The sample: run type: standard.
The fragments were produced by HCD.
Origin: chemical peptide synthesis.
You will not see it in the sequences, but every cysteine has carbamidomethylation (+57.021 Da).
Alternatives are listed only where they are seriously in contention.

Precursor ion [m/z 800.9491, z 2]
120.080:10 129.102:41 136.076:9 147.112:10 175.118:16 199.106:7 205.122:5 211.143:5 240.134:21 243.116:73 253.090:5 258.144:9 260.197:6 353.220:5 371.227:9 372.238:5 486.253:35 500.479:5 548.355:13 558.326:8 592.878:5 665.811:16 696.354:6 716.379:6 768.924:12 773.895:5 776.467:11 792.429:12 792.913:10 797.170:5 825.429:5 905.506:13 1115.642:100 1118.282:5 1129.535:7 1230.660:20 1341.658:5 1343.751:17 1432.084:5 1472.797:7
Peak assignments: y(1) +R (175.118); y(4) +FLL (548.355); y(6) +LD (776.467); y(7) +E (905.506); y(9) +PL (1115.642); y(9)^2 (558.326); y(10) +D (1230.660); y(11) +I (1343.751); y(12) +E (1472.797); b(2) +KE (258.144); b(3) +I (371.227); b(4) +D (486.253); b(7) +PLE (825.429); b(2)-18 (240.134); b(3)-18 (353.220); precursor-17^2 (792.429); internal-PL (211.143); imm F (120.080)
Plausible peptides: {"KEIDPLELDFLLR": "99%"}
Mods: none; Error: -2.2 ppm; Share of listed intensity explained: 56%; Bonds covered: 8 of 12; Measured neutral mass: 1599.884 Da; Stretches of unproven order: P5-L6, L8-D9, F10-L12